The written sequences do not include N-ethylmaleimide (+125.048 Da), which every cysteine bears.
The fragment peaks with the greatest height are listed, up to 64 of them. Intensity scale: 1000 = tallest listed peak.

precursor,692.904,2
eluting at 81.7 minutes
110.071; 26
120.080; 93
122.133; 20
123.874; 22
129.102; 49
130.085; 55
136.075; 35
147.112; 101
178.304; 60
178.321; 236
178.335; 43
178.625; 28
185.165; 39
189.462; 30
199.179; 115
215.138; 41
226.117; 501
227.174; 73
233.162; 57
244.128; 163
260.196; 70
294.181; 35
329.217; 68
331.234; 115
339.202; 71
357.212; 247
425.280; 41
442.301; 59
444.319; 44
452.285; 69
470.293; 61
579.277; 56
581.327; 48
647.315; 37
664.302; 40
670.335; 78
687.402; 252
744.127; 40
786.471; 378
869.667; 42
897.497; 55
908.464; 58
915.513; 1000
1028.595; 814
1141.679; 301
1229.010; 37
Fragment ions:
129.10 → y1-H2O+
130.09 → y1-NH3+
147.11 → y1+
199.18 → internal LL-CO
226.12 → b3-H2O+
227.17 → internal LL
244.13 → b3+
260.20 → y2+
329.22 → a4+
331.23 → y3+
339.20 → b4-H2O+
357.21 → b4+
442.30 → a5+
444.32 → y4+
452.29 → b5-H2O+
470.29 → b5+
581.33 → b6-H2O+
687.40 → y6+
786.47 → y7+
897.50 → y8-H2O+
915.51 → y8+
1028.60 → y9+
1141.68 → y10+
Top candidate: GSVLLEVDQLALK (confidence 99%)
PTMs: none | Theoretical neutral mass: 1383.7973 Da | Intensity explained: 80% | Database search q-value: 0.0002 | Precursor neutral mass: 1383.793 Da | Order not shown by the fragments: G1-V3, D8-Q9

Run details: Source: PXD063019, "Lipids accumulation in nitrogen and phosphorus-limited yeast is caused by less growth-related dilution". Organisms in this study: Yarrowia lipolytica and Rhodotorula toruloides. Recorded for this sample: strain: IFO0880; material: cells; method: label-free data-dependent acquisition, Orbitrap Fusion Lumos. Enzyme: trypsin. Fragmented by HCD.